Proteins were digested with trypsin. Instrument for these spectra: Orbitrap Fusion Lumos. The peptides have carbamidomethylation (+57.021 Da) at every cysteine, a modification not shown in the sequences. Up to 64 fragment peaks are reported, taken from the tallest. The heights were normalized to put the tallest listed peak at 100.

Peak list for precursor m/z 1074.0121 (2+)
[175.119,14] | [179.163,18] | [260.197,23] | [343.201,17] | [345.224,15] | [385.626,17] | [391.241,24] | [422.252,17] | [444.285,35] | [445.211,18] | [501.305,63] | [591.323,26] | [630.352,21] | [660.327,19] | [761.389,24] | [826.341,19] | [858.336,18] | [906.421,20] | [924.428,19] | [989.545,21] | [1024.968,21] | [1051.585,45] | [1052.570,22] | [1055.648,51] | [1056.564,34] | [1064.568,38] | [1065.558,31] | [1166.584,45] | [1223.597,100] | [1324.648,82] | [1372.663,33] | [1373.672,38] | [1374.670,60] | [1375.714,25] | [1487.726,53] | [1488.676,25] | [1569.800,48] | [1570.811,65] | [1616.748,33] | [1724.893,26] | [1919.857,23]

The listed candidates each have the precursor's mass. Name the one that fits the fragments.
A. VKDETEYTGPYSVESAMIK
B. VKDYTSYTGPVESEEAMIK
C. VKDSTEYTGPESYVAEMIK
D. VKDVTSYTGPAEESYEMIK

Candidate C: VKDSTEYTGPESYVAEMIK.

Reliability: firm, 99%
Peaks accounted for:
260.197: y2
391.241: y3
591.323: y5
1166.584: y10
1223.597: y11
1324.648: y12
1487.726: y13
1616.748: y14
1919.857: y17
343.201: b3
660.327: b6
924.428: b8
906.421: b8-H2O
445.211: AEMI internal